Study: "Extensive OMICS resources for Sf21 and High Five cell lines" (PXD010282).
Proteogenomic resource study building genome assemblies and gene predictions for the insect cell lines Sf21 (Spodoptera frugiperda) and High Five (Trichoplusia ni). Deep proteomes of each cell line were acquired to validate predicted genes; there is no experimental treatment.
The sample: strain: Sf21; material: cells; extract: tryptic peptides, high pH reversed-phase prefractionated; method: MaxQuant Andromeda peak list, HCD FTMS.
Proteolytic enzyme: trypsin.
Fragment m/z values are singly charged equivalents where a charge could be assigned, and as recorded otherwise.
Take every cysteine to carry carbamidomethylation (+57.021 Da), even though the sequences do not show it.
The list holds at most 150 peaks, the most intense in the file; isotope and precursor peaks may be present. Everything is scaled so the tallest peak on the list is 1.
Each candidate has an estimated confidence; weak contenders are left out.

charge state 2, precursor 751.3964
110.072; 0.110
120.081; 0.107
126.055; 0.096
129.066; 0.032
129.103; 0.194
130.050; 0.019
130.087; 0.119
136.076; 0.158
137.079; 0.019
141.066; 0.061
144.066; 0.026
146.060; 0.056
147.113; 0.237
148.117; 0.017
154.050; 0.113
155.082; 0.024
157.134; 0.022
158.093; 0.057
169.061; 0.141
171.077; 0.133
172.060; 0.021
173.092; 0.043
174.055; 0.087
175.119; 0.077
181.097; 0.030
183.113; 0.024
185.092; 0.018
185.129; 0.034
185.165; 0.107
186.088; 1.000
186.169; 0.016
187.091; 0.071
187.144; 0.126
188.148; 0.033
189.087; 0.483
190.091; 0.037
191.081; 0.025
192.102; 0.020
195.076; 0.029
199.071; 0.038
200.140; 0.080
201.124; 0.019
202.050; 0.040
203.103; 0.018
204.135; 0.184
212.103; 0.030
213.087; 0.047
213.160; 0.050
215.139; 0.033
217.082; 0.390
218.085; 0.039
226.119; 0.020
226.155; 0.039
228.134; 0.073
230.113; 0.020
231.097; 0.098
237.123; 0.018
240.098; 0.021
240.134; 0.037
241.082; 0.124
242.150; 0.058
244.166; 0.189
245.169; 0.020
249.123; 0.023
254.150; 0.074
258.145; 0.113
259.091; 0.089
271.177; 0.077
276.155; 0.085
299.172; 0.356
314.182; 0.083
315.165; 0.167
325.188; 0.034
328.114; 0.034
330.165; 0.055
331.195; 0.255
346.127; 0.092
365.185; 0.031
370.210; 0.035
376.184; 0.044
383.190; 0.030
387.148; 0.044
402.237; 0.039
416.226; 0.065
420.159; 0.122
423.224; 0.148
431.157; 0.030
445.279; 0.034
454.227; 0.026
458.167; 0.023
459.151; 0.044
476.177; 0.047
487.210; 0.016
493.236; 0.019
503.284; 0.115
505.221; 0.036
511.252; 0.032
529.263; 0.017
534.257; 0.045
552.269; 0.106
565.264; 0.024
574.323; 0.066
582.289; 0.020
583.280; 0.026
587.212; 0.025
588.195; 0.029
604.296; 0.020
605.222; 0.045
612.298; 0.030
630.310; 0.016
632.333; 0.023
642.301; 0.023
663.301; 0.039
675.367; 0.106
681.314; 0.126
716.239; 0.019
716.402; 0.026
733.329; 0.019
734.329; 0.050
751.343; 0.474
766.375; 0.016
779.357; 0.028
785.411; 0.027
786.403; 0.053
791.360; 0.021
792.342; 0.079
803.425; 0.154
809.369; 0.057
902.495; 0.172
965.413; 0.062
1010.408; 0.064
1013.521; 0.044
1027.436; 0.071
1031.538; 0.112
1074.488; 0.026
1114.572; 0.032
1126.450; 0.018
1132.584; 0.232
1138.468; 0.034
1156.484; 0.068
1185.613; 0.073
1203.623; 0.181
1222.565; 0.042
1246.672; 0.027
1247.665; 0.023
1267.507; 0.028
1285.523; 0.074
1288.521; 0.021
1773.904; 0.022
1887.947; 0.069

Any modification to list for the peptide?
No modification to report.

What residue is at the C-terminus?
That is lysine (K).

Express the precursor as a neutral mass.
It comes to 1500.778 Da, via (m/z − 1.00728) × 2.

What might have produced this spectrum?
ANIATEVQTATASPK
Certainty: very strong
Close rivals: none in contention

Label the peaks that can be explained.
y1 147.113
y2 244.166
y3 331.195
y4 402.237
y5 503.284
y6 574.323
y7 675.367
y8 803.425
y9 902.495
y10 1031.538
y11 1132.584
y12 1203.623
b2 186.088
b3 299.172
b4 370.210
y1-H2O 129.103
y1-NH3 130.087
y2-H2O 226.155
y8-H2O 785.411
y8-NH3 786.403
y10-H2O 1013.521
y11-H2O 1114.572
y12-H2O 1185.613
b2-NH3 169.061
b5-NH3 454.227
b6-H2O 582.289
a2 158.093
a3 271.177
internal TEV 330.165
y1 iso1 148.117
b2 iso1 187.091
y2 iso1 245.169

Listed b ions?
b2, b3 and b4.

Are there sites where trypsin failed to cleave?
Zero missed sites.

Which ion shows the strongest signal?
At m/z 186.088: b2, corresponding to the first 2 residues (AN), charge 1+.

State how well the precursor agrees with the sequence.
Computed m/z 751.3965, giving -0.1 ppm error.